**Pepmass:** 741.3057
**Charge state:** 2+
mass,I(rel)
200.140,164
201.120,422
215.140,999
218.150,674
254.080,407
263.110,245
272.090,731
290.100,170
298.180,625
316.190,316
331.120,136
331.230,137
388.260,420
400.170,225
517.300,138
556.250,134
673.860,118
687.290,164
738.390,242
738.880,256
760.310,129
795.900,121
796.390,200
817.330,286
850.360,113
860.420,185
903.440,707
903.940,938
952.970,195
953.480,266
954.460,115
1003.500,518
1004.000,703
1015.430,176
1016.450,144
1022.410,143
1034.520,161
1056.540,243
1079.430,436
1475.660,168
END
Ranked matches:
1. DSSLGGDYMGVHPM[Oxidation]	low, 50%
2. DSSLGGDYMGVHP[Oxidation]M	low, 45%
The fragments leave the site open.
Organism: Rattus norvegicus; Observed mass: 1480.597 Da
Peaks accounted for (best match): y2 = 263.11, b3-H2O = 272.09, b3 = 290.10, y3 = 400.17, y5 = 556.25, y6 = 687.29, y7 = 850.36, y10-CH4SO = 1015.43, y9 = 1022.41, y10 = 1079.43

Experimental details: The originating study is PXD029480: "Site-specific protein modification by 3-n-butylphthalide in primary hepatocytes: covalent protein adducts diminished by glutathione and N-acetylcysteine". Organism: Rattus norvegicus. Enzyme: trypsin. Analysis was carried out on Q Exactive HF-X.